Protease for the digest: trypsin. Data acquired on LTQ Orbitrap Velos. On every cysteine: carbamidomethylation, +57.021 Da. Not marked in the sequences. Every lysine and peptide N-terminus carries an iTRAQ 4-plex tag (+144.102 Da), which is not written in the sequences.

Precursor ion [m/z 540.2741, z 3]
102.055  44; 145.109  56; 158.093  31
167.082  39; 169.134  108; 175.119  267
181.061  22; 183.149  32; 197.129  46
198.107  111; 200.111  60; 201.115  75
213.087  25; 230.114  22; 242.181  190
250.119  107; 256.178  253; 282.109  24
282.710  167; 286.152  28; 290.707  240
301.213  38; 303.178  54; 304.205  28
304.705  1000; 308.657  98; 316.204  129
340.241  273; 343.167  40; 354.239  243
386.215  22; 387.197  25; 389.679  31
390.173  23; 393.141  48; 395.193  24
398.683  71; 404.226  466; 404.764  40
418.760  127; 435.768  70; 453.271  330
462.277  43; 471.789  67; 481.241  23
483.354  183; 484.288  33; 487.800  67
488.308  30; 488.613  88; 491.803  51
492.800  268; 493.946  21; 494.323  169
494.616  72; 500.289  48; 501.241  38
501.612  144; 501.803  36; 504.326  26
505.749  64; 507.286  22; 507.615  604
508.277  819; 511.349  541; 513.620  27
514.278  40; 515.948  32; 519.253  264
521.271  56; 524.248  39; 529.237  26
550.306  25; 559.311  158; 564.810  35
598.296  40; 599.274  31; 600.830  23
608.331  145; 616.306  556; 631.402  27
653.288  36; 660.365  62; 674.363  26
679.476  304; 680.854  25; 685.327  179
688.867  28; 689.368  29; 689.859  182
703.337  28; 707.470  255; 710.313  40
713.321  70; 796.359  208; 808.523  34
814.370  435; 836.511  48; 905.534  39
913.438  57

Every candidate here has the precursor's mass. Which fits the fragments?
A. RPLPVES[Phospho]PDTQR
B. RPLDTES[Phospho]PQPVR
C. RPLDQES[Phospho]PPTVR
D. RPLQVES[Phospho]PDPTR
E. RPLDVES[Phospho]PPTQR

Which one? A, RPLPVES[Phospho]PDTQR. Ion matches (b and y): 14 for A, 4 for B, 4 for C, 4 for D and 6 for E.

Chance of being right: 99%
Fragment matches: 304.705 (b4(2+)), 507.615 (precursor-H3PO4(3+)), 616.306 (y5), 511.349 (b3), 404.226 (y3), 814.370 (y7-H3PO4), 453.271 (b7-H3PO4(2+)), 679.476 (a5), 175.119 (y1), 519.253 (y4), 707.470 (b5), 256.178 (b3(2+)), 354.239 (b5(2+)), 483.354 (a3), 685.327 (y6-H3PO4), 494.323 (b3-NH3), 559.311 (b9-H3PO4(2+)), 418.760 (b6(2+)), 169.134 (internal-PV-CO), 308.657 (y5(2+)), 505.749 (y9-H3PO4(2+)), 913.438 (y8-H3PO4), 145.109 (tag ion), 303.178 (y2), 836.511 (b6), 197.129 (internal-PV), 102.055 (imm(E)), 598.296 (y5-H2O), 343.167 (y6-H3PO4(2+)), 905.534 (b7-H3PO4), 501.241 (y4-H2O), 301.213 (b1), 808.523 (a6), 158.093 (y1-NH3), 599.274 (y5-NH3), 286.152 (y2-NH3), 387.197 (y3-NH3), 213.087 (internal-PD), 230.114 (internal-TQ), 386.215 (y3-H2O)